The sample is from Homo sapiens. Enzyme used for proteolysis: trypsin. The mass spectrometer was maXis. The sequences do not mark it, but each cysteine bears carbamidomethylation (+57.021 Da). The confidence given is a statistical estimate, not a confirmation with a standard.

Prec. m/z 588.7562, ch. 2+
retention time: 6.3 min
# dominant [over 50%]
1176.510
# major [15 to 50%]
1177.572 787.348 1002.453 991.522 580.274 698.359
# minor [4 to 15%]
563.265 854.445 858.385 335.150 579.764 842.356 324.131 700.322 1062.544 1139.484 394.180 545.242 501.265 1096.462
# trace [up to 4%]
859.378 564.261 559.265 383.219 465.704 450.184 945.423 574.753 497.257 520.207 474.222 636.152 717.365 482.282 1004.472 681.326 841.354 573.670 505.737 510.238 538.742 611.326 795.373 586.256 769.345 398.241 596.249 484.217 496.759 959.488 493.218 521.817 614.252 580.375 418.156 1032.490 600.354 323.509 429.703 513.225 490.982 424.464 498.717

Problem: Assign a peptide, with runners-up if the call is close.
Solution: SSGSASHIDCR [99%]

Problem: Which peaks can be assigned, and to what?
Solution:
y2 335.15
y6(2+) 394.18
y7(2+) 429.70
y3 450.18
y9-NH3(2+) 493.22
y10(2+) 545.24
y4 563.27
a7 586.26
b7-H2O 596.25
b7 614.25
y5 700.32
y6-H2O 769.35
y6 787.35
y7-NH3 841.35
b9 842.36
y7 858.39
y8 945.42
y9 1002.45
parent 1176.51

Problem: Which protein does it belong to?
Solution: Complement component C9 (C9, P02748), residues 34 to 44.